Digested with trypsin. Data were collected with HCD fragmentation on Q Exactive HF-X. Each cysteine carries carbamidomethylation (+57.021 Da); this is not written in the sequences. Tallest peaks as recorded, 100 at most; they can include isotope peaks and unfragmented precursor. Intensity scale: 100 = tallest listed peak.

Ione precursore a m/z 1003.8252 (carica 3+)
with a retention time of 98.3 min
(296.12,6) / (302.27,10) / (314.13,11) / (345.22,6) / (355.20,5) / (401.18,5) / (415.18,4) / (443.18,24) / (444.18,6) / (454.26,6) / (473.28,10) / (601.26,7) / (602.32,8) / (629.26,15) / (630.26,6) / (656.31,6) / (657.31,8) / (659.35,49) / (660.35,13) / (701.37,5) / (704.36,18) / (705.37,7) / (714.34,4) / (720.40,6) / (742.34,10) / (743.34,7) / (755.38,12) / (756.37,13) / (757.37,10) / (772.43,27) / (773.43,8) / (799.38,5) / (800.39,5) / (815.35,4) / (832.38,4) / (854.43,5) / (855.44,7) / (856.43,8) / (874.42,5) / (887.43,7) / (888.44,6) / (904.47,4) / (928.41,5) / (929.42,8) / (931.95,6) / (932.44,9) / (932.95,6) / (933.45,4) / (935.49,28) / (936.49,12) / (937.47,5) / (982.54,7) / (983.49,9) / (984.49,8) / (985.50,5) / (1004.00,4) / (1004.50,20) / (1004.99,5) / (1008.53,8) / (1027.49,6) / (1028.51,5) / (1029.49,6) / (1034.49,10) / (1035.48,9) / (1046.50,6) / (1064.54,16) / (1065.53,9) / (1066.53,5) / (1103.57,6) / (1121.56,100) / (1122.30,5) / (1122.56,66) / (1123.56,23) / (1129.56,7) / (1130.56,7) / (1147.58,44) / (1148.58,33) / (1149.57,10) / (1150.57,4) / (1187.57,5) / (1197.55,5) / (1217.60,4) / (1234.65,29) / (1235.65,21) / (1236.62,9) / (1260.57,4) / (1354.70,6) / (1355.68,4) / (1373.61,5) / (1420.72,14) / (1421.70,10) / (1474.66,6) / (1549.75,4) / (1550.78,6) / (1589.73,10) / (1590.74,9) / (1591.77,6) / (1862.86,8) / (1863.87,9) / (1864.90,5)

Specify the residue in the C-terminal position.
Residue: arginine (R).

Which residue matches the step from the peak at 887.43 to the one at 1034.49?
Spacing 147.06 -> phenylalanine (F), residue mass 147.07.

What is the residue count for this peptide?
The peptide has 26 residues.

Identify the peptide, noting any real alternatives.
{"GWSLKEADFIPSEEWLGEYLGEQGLR": "99%"}

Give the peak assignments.
y10 = 1121.56; y10 iso1 = 1122.56; y6 = 659.35; b10 = 1147.58; b10 iso1 = 1148.58; y11 = 1234.65; y8 = 935.49; y7 = 772.43; int(PSEE) = 443.18; y10 iso2 = 1123.56; y11 iso1 = 1235.65; y9 = 1064.54; int(PSEEW) = 629.26; y12 = 1420.72; y6 iso1 = 660.35; b7-17 = 755.38; int(PSE) = 314.13; int(PSEEWL) = 742.34; y4 = 473.28; b9 = 1034.49; b14 = 1589.73; b9 iso1 = 1035.48; y16 iso1 = 1863.87; b14 iso1 = 1590.74; y5 = 602.32; y16 = 1862.86; y7 iso1 = 773.43; b10-17 = 1130.56; int(PSEEWL) iso1 = 743.34; b8 = 887.43; b10-18 = 1129.56; int(PSEE) iso1 = 444.18; b8 iso1 = 888.44; y10-18 = 1103.57; int(PSE-18) = 296.12; b18-17(2+) = 1029.49; y16(2+) = 931.95; y3 = 345.22; int(PSEEW) iso1 = 630.26; y15-18(2+) = 874.42; b6 = 701.37; y13 = 1549.75; y11-17 = 1217.60; b22-17(2+) = 1260.57

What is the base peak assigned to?
m/z 1121.56 is identified as y10, representing the last 10 residues (GEYLGEQGLR), charge 1+.

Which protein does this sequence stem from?
RxLR effector protein (Esi_0022_0100, D8LIG5), residues 46 to 71.